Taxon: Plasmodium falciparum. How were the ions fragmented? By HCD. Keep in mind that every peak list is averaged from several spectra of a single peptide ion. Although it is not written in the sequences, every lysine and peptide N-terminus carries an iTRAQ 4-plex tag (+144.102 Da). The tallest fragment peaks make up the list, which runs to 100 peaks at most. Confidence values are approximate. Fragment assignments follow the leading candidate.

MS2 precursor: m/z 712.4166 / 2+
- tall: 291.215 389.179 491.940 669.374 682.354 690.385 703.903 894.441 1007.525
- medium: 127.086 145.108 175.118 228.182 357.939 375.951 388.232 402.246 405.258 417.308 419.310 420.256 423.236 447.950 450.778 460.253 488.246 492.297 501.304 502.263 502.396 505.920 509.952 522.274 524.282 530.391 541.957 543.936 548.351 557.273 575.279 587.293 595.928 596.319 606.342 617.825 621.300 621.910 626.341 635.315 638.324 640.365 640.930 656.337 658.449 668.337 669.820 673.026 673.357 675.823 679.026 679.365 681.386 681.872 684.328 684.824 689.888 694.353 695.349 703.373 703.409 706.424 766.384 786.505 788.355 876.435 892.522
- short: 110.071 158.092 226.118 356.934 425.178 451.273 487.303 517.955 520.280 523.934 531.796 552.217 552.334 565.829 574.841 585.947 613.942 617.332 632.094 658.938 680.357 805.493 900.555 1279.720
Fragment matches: 175.118 (y1); 423.236 (y3); 524.282 (y4); 638.324 (y5); 766.384 (y6); 894.441 (y7); 1007.525 (y8); 417.308 (b1); 530.391 (b2); 658.449 (b3); 786.505 (b4); 900.555 (b5); 450.778 (b5²⁺); 501.304 (b6²⁺); 574.841 (b7²⁺); 158.092 (y1-NH3); 621.300 (y5-NH3); 876.435 (y7-H2O); 492.297 (b6-H2O²⁺); 565.829 (b7-H2O²⁺); 502.396 (a2); 703.409 (parent-H2O²⁺); 703.903 (parent-NH3²⁺); 145.108 (whole tag); 451.273 (b5²⁺ M+1)
Suggested sequence: KIQQNTFTR
Reliability: near certain
PTMs: only the fixed ones
Molecular formula: C57[13C]6H106N18[15N]2O17
Calculated mass: 1422.8187 Da
Intensity explained: 24%
Order taken from the database: none